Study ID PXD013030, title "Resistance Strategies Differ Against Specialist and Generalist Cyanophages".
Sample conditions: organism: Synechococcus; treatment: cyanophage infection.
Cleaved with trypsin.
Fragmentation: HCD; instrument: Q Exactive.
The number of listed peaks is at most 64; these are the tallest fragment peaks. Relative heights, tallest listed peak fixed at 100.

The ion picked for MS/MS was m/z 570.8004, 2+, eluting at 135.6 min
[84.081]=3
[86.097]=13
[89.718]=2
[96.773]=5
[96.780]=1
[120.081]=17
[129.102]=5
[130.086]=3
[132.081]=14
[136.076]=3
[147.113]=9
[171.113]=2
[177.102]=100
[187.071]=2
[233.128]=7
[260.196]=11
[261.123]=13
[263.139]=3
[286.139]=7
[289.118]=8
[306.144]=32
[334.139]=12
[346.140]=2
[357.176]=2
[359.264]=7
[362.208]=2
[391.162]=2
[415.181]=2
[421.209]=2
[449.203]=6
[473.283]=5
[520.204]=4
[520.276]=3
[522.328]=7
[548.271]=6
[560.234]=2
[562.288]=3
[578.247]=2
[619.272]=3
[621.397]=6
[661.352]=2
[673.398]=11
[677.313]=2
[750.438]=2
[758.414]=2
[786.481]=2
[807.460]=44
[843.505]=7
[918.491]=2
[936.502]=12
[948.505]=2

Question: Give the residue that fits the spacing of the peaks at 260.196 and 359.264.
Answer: Gap: 99.068 | Match: valine (V) | Residue mass: 99.068

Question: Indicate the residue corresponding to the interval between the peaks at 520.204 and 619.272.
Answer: The interval measures 99.068 and matches valine (V), residue mass 99.068.

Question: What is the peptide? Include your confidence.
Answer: (+57.02)-FEGEVYVLK (0.85)

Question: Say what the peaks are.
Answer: 84.081 (K-NH3 immonium); 86.097 (L/I immonium); 120.081 (F immonium); 129.102 (y1-H2O); 130.086 (y1-NH3); 136.076 (Y immonium); 147.113 (y1); 177.102 (a1); 187.071 (internal EG); 260.196 (y2); 263.139 (internal VY); 286.139 (internal GEV); 306.144 (a2); 334.139 (b2); 359.264 (y3); 362.208 (internal VYV); 391.162 (b3); 415.181 (internal EGEV); 449.203 (internal GEVY); 520.204 (b4); 522.328 (y4); 562.288 (prec-NH3 2+); 619.272 (b5); 621.397 (y5); 750.438 (y6); 807.460 (y7); 918.491 (y8-H2O); 936.502 (y8)

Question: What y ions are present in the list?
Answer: y1, y2, y3, y4, y5, y6, y7 and y8.

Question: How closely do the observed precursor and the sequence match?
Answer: The theoretical value, m/z 570.8004, yields a relative error of 0.0 ppm.